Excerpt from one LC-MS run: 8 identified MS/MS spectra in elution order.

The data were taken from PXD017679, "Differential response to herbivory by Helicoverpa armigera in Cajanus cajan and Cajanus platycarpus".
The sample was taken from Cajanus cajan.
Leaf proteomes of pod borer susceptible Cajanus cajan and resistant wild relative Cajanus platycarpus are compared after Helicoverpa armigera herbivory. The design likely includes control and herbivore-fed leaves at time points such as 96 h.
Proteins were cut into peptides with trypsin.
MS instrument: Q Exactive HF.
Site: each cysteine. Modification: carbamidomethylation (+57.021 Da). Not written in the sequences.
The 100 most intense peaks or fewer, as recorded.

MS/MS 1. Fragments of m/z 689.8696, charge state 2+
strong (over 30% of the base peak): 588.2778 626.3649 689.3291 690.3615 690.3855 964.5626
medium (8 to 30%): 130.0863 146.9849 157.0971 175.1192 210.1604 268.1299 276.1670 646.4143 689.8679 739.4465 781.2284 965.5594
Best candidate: SPTEPQLPPKER
Confidence: 90%
PTMs: none
Monoisotopic mass: 1377.7252 Da
Bond coverage: 4 of 11
Measured neutral mass: 1377.725 Da
Peaks accounted for:
y8: 964.5626
y5: 626.3649
prec(2+): 689.8679
y8 M+1: 965.5594
y1: 175.1192
b3-H2O: 268.1299
a2: 157.0971
y6: 739.4465

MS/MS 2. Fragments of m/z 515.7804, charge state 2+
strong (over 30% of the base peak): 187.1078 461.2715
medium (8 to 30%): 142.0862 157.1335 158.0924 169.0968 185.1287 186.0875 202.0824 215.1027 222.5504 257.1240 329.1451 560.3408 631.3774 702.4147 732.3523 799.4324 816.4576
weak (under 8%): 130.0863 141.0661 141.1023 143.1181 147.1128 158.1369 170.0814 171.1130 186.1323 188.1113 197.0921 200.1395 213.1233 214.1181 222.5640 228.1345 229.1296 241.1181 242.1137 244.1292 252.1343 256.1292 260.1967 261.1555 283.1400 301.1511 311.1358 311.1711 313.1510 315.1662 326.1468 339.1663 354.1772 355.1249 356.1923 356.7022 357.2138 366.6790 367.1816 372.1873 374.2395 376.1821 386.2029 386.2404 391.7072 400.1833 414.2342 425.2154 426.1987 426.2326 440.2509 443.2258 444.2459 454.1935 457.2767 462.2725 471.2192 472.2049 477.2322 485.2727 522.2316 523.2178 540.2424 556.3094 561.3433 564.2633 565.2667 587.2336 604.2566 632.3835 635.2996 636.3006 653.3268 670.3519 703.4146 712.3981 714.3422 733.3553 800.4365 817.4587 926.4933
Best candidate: DVNAAVSNIK
Confidence: 99%
PTMs: none
Monoisotopic mass: 1029.5455 Da
Bond coverage: 8 of 9
Measured neutral mass: 1029.546 Da
Peaks accounted for:
a2: 187.1078
y4: 461.2715
y6: 631.3774
y8: 816.4576
y5: 560.3408
y7: 702.4147
b2: 215.1027
b3: 329.1451
int NA: 186.0875
int NAA: 257.1240
int SN: 202.0824
int NA-CO: 158.0924
y8-NH3: 799.4324
y3: 374.2395
y2: 260.1967
a3: 301.1511
int VNAA: 356.1923
y1: 147.1128
a4: 372.1873
y4-NH3: 444.2459
y1-NH3: 130.0863
y3-NH3: 357.2138
b4: 400.1833
int SNI: 315.1662
int AV: 171.1130
y8 M+1: 817.4587
a5: 443.2258
int NI-CO: 200.1395
y6 M+1: 632.3835
a2 M+1: 188.1113
y5 M+1: 561.3433
int AV-CO: 143.1181
int VSNI: 414.2342
y4 M+1: 462.2725
y7 M+1: 703.4146
b3-H2O: 311.1358
int NI: 228.1345
y8-NH3 M+1: 800.4365
int VN: 214.1181
b5-NH3: 454.1935
b5: 471.2192
b2-H2O: 197.0921

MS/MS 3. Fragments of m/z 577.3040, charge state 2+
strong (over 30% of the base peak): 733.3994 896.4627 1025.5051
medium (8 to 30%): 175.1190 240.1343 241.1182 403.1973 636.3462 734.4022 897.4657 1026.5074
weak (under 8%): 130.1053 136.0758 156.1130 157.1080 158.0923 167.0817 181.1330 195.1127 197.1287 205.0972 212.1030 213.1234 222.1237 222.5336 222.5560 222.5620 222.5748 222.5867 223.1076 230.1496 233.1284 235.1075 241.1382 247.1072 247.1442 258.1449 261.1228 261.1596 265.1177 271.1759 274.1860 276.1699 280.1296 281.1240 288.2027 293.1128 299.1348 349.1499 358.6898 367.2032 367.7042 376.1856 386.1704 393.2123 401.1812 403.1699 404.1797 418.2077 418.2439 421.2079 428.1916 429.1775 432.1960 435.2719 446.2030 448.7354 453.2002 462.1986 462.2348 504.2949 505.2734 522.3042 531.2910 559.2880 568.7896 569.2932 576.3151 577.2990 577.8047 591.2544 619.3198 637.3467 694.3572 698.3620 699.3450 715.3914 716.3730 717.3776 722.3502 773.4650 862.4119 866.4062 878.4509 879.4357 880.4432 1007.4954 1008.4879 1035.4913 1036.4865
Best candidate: KEYPNSFIR
Confidence: 99%
PTMs: none
Monoisotopic mass: 1152.5928 Da
Bond coverage: 8 of 8
Measured neutral mass: 1152.593 Da
Peaks accounted for:
y6: 733.3994
y7: 896.4627
y8: 1025.5051
b2-H2O: 240.1343
y6 M+1: 734.4022
y1: 175.1190
y7 M+1: 897.4657
y5: 636.3462
b3-H2O: 403.1973
y8 M+1: 1026.5074
b2-NH3: 241.1182
b3: 421.2079
y6-NH3: 716.3730
imm. Y: 136.0758
y6(2+): 367.2032
y8-H2O: 1007.4954
b2: 258.1449
y4: 522.3042
y7-NH3: 879.4357
y5-NH3: 619.3198
int PN: 212.1030
int PNSF: 446.2030
int PNS: 299.1348
b3-NH3: 404.1797
int PNSFI: 559.2880
a3: 393.2123
y7-H2O: 878.4509
y3: 435.2719
y6-H2O: 715.3914
y2-NH3: 271.1759
prec-NH3(2+): 568.7896
y7(2+): 448.7354
int EY-CO: 265.1177
y2: 288.2027
y1-NH3: 158.0923
y5 M+1: 637.3467
y6-NH3(2+): 358.6898
int YP-CO: 233.1284
int PNS-H2O: 281.1240
y3-NH3: 418.2439
int EY: 293.1128
y7-NH3 M+1: 880.4432
int YP: 261.1228
y6-NH3 M+1: 717.3776
int NSF: 349.1499
y6(2+) M+1: 367.7042
b7: 866.4062
int NSFI: 462.2348
prec-NH3(2+) M+1: 569.2932
y4-NH3: 505.2734
b2-H2O M+1: 241.1382
int YPNS: 462.1986
y1-H2O: 157.1080
a2: 230.1496
int SF: 235.1075
y4-H2O: 504.2949
int FI: 261.1596

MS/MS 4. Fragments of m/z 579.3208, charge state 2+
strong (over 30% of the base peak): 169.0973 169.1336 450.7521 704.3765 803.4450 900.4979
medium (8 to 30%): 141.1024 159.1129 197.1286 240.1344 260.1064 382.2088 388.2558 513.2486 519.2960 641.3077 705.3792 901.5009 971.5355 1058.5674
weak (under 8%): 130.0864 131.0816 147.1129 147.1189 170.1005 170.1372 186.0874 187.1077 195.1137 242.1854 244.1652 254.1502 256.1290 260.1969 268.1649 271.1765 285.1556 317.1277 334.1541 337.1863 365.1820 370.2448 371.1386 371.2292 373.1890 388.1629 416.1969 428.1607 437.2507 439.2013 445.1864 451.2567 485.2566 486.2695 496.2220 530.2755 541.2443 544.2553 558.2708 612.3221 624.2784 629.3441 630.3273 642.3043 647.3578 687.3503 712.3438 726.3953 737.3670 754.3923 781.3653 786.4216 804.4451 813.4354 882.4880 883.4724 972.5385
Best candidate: VSAPVGQMQLK
Confidence: 99%
PTMs: none
Monoisotopic mass: 1156.6274 Da
Bond coverage: 10 of 10
Measured neutral mass: 1156.627 Da
Peaks accounted for:
y6: 704.3765
y8: 900.4979
b2-H2O: 169.0973
int PV-CO: 169.1336
y7: 803.4450
y8(2+): 450.7521
y4: 519.2960
b3-H2O: 240.1344
int PV: 197.1286
y6 M+1: 705.3792
int PVGQ: 382.2088
y8 M+1: 901.5009
a2: 159.1129
y10: 1058.5674
y9: 971.5355
int PVGQMQ: 641.3077
int PVGQM: 513.2486
int QM: 260.1064
y3: 388.2558
y7 M+1: 804.4451
b2: 187.1077
y1: 147.1129
int GQ: 186.0874
y3-NH3: 371.2292
y2: 260.1969
y5: 647.3578
y8(2+) M+1: 451.2567
int PVG: 254.1502
int GQM: 317.1277
y6-NH3: 687.3503
y3-H2O: 370.2448
y1-NH3: 130.0864
int GQMQ: 445.1864
y9(2+): 486.2695
b4-H2O: 337.1863
y9 M+1: 972.5385
b2-H2O M+1: 170.1005
int VGQ: 285.1556
int SAP: 256.1290
y5-NH3: 630.3273
int PV-CO M+1: 170.1372
y8-NH3: 883.4724
int MQL: 373.1890
int APV: 268.1649
y2-H2O: 242.1854
int QMQ: 388.1629
int VGQM: 416.1969
y7-NH3: 786.4216

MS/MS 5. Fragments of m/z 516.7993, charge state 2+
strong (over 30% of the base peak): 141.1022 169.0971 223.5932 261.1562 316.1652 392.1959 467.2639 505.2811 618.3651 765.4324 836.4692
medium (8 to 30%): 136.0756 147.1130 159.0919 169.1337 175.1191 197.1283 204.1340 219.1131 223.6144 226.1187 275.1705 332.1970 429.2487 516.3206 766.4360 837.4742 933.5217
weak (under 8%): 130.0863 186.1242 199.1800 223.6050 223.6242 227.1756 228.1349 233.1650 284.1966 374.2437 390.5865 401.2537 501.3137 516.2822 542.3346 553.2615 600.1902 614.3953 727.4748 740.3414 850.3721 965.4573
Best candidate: VPAFLIMGGK
Confidence: 99%
PTMs: none
Monoisotopic mass: 1031.5838 Da
Bond coverage: 9 of 9
Measured neutral mass: 1031.584 Da
Peaks accounted for:
y7: 765.4324
y8: 836.4692
y4: 392.1959
int PA: 169.0971
y3: 261.1562
int PA-CO: 141.1022
y5: 505.2811
y6: 618.3651
y9(2+): 467.2639
int PAF: 316.1652
int AFL: 332.1970
int PAFL: 429.2487
b2: 197.1283
y9: 933.5217
a2: 169.1337
y7 M+1: 766.4360
y1: 147.1130
y2: 204.1340
y8 M+1: 837.4742
int AF: 219.1131
y2-H2O: 186.1242
int FLI: 374.2437
int PAFLI: 542.3346
y1-NH3: 130.0863
int LI-CO: 199.1800
int LI: 227.1756

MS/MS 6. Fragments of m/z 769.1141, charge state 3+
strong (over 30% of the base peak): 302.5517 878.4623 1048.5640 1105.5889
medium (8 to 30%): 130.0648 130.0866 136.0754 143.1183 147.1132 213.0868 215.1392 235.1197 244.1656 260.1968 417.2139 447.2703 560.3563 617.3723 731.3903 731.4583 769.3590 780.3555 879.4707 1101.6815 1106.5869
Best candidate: VKPHVLLGLSGVGGIFNEEVLK
Confidence: 90%
PTMs: none
Monoisotopic mass: 2304.3206 Da
Bond coverage: 7 of 21
Measured neutral mass: 2304.320 Da
Peaks accounted for:
y10: 1105.5889
y7: 878.4623
y9: 1048.5640
b11: 1101.6815
y10 M+1: 1106.5869
y6: 731.3903
int PHVL: 447.2703
int PH: 235.1197
int PHVLL: 560.3563
y1: 147.1132
y2: 260.1968
int PHVLLG: 617.3723
y7 M+1: 879.4707
y1-NH3: 130.0866

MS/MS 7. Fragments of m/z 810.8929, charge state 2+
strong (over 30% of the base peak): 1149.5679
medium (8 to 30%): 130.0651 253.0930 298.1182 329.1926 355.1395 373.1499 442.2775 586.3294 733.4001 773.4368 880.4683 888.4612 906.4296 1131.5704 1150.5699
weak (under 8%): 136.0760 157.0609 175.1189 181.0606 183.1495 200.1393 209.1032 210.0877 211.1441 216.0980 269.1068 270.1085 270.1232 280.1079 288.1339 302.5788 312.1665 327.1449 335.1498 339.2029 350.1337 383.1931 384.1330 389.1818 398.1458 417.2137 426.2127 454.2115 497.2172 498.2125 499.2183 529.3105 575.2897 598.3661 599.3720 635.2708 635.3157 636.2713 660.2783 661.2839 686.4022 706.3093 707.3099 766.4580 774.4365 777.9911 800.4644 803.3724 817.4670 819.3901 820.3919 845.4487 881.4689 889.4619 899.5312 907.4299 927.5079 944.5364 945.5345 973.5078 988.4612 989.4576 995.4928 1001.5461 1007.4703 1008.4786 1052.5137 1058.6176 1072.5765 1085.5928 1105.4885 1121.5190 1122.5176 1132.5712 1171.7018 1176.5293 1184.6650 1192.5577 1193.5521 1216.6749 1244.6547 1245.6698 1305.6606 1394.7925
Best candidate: EWGVPGDFFGSLPGR
Confidence: 99%
PTMs: none
Monoisotopic mass: 1619.7732 Da
Bond coverage: 12 of 14
Measured neutral mass: 1619.771 Da
Peaks accounted for:
y11: 1149.5679
y11 M+1: 1150.5699
y8: 880.4683
b2-H2O: 298.1182
b3: 373.1499
y4: 442.2775
y11-H2O: 1131.5704
b3-H2O: 355.1395
y3: 329.1926
y6: 586.3294
y7: 733.4001
y1: 175.1189
y13: 1305.6606
a2: 288.1339
int PGD: 270.1085
int LP-CO: 183.1495
y10: 1052.5137
int LP: 211.1441
y8 M+1: 881.4689
y9: 995.4928
y11(2+): 575.2897
y3-NH3: 312.1665
y11-H2O M+1: 1132.5712
y5: 529.3105
b4-H2O: 454.2115
Apparently also in the isolation window: NLPLVGEVGLGADLVR, 2+, precursor 811.47. Ions: y8 800.4644, y9 899.5312, y11 1085.5928, y12 1184.6650, y14 1394.7925

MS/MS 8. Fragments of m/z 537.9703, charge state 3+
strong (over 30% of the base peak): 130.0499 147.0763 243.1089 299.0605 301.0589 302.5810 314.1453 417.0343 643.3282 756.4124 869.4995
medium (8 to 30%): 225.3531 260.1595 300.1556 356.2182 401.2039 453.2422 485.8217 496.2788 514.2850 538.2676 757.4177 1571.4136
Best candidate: ITGEILEIVAGANALQ
Confidence: 90%
PTMs: none
Monoisotopic mass: 1610.8879 Da
Bond coverage: 6 of 15
Measured neutral mass: 1610.889 Da
Peaks accounted for:
y1: 147.0763
y1-NH3: 130.0499
b7: 756.4124
int AGAN: 314.1453
b8: 869.4995
int GAN: 243.1089
b4: 401.2039
int EIL: 356.2182
b5-H2O: 496.2788
b5: 514.2850
y2: 260.1595
b7 M+1: 757.4177
int GEI: 300.1556